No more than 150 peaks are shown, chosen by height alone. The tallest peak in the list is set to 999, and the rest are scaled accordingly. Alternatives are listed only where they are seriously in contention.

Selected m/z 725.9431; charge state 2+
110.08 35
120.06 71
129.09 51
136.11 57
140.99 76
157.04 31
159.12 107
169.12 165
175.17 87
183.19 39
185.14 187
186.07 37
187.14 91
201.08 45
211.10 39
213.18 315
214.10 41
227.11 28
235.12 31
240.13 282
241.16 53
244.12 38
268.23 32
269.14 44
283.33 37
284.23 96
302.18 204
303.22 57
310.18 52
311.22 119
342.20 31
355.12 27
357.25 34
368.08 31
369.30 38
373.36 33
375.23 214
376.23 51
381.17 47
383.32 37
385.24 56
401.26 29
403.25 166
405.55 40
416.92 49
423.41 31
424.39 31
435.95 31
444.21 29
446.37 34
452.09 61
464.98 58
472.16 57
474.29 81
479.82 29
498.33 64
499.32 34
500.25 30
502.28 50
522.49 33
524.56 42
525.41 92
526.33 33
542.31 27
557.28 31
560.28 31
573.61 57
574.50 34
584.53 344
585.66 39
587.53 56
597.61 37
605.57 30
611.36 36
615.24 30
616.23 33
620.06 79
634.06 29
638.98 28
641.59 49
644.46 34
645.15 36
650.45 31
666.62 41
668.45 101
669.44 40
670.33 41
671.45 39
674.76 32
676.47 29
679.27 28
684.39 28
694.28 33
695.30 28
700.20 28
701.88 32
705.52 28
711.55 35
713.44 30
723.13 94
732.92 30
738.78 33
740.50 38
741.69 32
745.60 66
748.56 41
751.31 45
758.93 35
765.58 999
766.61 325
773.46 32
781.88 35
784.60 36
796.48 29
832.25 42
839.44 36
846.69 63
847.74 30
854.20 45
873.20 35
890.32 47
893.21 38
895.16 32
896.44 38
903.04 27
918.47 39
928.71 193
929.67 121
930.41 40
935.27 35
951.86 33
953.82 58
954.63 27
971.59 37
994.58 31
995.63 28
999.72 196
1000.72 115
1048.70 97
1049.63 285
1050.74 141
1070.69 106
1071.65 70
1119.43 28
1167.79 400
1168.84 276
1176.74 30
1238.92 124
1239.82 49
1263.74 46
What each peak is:
| m/z | ion |
|---|---|
| 175.17 | y1 +R |
| 385.24 | y3 +PL |
| 498.33 | y4 +L |
| 765.58 | y7 +PAV |
| 928.71 | y8 +Y |
| 999.72 | y9 +A |
| 1070.69 | y10 +A |
| 1167.79 | y11 +P |
| 584.53 | y11++ |
| 1238.92 | y12 +A |
| 213.18 | b2 +VL |
| 284.23 | b3 +A |
| 748.56 | y7-NH3 |
| 1048.70 | b11-H2O |
| 185.14 | a2 |
| 424.39 | a5 |
| 668.45 | y6 or b7-H2O |
| 136.11 | imm. Y |
| 766.61 | y7 iso1 |
| 929.67 | y8 iso1 |
| 1000.72 | y9 iso1 |
| 1071.65 | y10 iso1 |
| 1168.84 | y11 iso1 |
| 1239.82 | y12 iso1 |
Proposed sequence: VLAPAAYPAVLPLR (prob. 0.99)
PTMs: none
Molecular formula: C70H115N17O16
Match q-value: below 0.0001
From protein: RNA recognition motif-containing protein (TGME49_304760, S8GDK9)
Protein positions: 520-533
Protein's organism: Toxoplasma gondii

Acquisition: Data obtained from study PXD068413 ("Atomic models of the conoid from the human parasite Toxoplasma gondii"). organism=Toxoplasma gondii. The digestion used trypsin. Recorded on Orbitrap Eclipse. The fragment scans are low resolution (about ±0.5 m/z).